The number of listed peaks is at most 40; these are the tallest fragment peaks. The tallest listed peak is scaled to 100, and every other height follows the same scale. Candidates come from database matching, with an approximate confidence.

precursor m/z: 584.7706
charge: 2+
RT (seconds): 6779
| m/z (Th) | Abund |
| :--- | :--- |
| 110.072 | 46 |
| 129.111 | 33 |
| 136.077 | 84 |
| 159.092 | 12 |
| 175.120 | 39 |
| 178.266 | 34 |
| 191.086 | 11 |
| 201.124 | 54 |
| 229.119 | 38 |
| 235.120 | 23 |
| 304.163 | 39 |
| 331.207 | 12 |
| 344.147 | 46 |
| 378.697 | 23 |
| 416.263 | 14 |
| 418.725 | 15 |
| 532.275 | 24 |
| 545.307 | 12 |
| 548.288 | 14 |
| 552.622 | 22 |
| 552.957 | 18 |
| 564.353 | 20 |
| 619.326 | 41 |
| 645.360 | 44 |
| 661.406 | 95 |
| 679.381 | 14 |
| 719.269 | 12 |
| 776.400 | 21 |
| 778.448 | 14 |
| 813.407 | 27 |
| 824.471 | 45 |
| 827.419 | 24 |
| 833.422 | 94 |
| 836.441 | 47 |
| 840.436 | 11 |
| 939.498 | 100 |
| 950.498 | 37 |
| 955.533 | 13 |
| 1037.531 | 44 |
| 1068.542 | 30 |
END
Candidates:
  DGYGMLIDER: 0.99
Modified residues: none | Theoretical neutral mass: 1167.5230 Da | Explained intensity: 26% | From protein: Myo-inositol catabolism, sugar kinase protein (iolC, Q2KAI8) | Position in protein: 413-422 | Species: Rhizobium etli | Stretches of unproven order: D1-Y3, I7-D8
Peaks accounted for:
imm. Y 136.077
y1 175.120
y2 304.163
y4 532.275
y5 645.360
y6 776.400
y7 833.422
Apparently also in the isolation window: VEDYPYLLR (2+), giving b2 229.119, b3 344.147, y4 564.353, y5 661.406, y6 824.471, y7 939.498, y8 1068.542

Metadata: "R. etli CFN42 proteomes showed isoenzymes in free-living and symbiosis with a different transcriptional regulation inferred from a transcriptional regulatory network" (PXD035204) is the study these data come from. The sample is from Rhizobium etli CFN 42. Comparative proteomics of Rhizobium etli CFN42 grown free-living for 6 h in ammonium-succinate minimal medium versus bacteroids isolated from Phaseolus vulgaris nodules at 18 days post-inoculation. Protein profiles were used to identify condition-specific isoenzymes and to infer transcriptional regulatory networks for each state. Sample conditions: strain: CFN42; material: bacteroids from root nodules; setting: symbiosis with Phaseolus vulgaris; time: 18 days post-inoculation. Proteolysis: trypsin. The measurements used LTQ as the mass spectrometer and HCD for fragmentation.